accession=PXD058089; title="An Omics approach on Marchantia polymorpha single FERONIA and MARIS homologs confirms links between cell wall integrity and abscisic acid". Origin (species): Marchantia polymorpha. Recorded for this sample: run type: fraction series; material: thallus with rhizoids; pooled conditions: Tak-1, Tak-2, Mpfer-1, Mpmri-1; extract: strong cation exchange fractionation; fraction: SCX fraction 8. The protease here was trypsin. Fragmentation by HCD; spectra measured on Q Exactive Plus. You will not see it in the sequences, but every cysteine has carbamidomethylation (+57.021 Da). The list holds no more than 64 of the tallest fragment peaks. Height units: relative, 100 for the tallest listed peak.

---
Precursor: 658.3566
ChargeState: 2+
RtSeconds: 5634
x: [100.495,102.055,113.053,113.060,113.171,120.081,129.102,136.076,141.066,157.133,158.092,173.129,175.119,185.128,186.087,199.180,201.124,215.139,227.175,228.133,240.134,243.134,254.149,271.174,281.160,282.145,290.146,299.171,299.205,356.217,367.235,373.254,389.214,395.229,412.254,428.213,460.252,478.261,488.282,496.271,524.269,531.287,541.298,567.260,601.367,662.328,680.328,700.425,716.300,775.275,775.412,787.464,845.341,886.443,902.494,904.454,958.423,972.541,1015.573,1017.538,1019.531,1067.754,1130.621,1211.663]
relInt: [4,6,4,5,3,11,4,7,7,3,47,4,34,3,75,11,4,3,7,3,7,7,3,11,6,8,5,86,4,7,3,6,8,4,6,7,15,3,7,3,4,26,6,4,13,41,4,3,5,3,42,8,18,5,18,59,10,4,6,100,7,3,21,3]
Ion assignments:
  102.055 imm. E
  157.133 internal-AI-CO
  158.092 a(2)+
  175.119 y(1)+
  185.128 internal-AI
  186.087 b(2)+
  199.180 internal-IL-CO
  215.139 internal-LE-CO
  227.175 internal-IL
  243.134 internal-LE
  271.174 a(3)+
  281.160 b(3)-H2O+
  282.145 b(3)-NH3+
  290.146 y(2)+
  299.171 b(3)+
  356.217 internal-ILE
  389.214 y(3)+
  395.229 b(4)-NH3+
  412.254 b(4)+
  460.252 y(4)+
  524.269 b(5)-NH3+
  531.287 y(5)+
  541.298 b(5)+
  662.328 y(6)+
  775.412 y(7)+
  886.443 y(8)-H2O+
  904.454 y(8)+
  1017.538 y(9)+
  1130.621 y(10)+
ID: NAILELMAAVDR (very strong)
Bond coverage: 10 of 11 | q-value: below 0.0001